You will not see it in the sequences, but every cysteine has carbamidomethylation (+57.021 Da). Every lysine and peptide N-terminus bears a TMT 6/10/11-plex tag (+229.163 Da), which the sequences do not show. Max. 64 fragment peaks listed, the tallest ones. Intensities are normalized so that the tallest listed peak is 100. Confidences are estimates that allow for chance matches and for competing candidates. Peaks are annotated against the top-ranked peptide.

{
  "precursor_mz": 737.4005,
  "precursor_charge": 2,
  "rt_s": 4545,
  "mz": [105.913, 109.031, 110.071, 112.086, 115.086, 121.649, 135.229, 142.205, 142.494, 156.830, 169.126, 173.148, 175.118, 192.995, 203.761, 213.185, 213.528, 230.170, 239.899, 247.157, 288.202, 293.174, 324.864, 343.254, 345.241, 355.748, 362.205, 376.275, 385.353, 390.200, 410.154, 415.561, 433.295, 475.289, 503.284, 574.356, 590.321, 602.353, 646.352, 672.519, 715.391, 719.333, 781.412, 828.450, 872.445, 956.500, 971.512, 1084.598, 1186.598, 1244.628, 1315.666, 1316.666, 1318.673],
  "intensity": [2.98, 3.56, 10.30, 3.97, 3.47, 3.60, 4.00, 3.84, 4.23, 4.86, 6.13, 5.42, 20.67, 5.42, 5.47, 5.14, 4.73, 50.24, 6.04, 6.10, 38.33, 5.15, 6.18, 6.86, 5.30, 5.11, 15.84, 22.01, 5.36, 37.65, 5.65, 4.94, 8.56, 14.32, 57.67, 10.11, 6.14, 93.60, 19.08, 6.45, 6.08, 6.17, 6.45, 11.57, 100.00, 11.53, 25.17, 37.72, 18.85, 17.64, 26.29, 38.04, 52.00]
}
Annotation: y1 175.118, y2 288.202, y6 646.352, y8 872.445, y9 971.512, y10 1084.598, b1 390.200, b2 503.284, b3 602.353, b5 828.450, b7 956.500, b9 1186.598, a1 362.205, a2 475.289, a3 574.356, R-NH3 immonium 112.086, cleaved tag 230.170
Hits:
1. CLVPEGATELR [99%]
Mods: only the fixed ones | Formula: C60[13C]4H109N16[15N]O20S | Calculated mass: 1472.7860 Da | Precursor error: +0.3 ppm | Matched intensity: 63% | Cleavages seen: 7 of 10 | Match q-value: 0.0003 | Protein match: Peptidase M1 leukotriene A4 hydrolase/aminopeptidase C-terminal domain-containing protein (RNPEP, A0ABI7YND1) | Protein positions: 69-79 | Precursor neutral mass: 1472.786 Da | Residues whose order the peaks leave open: P4-E5, G6-A7, T8-E9

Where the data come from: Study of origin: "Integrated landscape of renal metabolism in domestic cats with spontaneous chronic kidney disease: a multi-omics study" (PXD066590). Species: Felis catus. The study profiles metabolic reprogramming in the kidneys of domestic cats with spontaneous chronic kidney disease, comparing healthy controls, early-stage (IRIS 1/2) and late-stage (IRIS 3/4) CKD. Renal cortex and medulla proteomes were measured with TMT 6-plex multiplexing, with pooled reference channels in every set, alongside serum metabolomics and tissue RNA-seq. Experimental condition: material: kidney cortex. Digestion: trypsin. The instrument was Orbitrap Fusion Lumos.